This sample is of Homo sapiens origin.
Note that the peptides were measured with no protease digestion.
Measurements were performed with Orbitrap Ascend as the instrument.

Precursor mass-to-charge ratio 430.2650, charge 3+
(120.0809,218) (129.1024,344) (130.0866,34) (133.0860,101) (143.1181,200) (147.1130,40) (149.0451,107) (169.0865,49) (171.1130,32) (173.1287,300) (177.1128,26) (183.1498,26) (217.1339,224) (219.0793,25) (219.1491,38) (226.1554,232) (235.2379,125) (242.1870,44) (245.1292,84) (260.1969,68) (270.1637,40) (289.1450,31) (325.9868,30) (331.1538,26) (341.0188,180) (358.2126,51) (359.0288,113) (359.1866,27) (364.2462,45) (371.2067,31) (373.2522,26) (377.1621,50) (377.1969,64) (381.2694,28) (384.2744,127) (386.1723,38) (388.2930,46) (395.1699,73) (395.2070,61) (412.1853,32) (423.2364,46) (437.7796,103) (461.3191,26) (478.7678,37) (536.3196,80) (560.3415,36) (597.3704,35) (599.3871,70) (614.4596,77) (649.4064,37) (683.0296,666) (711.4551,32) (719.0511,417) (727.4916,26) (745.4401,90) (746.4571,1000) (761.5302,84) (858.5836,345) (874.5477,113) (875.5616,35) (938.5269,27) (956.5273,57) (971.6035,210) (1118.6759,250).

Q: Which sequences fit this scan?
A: AVFPKPLITRF - 99%

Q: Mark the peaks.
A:
mz,ion
120.0809,F immonium
143.1181,a2
171.1130,b2
423.2364,y3
437.7796,y7²⁺
536.3196,y4
649.4064,y5
746.4571,y6
874.5477,y7
971.6035,y8
1118.6759,y9

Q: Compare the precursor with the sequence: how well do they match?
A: Theory gives m/z 430.2641; the error is then +2.2 ppm.